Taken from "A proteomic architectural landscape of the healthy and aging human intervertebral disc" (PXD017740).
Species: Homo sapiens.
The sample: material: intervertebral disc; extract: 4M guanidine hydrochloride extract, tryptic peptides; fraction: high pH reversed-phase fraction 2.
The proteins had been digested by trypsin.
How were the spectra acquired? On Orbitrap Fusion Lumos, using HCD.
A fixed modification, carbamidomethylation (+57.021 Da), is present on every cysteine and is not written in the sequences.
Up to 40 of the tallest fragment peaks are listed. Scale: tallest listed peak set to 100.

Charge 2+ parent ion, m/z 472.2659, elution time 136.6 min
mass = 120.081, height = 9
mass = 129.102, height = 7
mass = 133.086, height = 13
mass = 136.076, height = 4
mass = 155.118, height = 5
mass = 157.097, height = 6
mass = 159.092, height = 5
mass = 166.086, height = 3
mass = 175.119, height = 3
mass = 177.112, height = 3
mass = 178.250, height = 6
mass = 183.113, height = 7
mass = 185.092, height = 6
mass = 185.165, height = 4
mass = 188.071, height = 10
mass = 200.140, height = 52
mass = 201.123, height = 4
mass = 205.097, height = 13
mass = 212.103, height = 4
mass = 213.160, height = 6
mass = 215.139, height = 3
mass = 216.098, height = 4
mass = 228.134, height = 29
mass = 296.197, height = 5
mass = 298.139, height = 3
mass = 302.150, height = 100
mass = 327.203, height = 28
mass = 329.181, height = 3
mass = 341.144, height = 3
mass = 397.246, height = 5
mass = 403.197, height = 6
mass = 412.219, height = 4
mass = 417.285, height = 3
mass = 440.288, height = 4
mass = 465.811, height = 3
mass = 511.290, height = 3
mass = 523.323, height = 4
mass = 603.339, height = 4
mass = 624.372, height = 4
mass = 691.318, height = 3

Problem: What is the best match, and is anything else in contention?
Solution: NIVLTTPW [high]

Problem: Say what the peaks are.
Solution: 159.09: imm(W), 185.17: internal IV-CO, 200.14: a2, 205.10: y1, 213.16: internal IV, 215.14: internal LT, 228.13: b2, 302.15: y2, 327.20: b3, 403.20: y3, 440.29: b4, 523.32: b5-H2O, 624.37: b6-H2O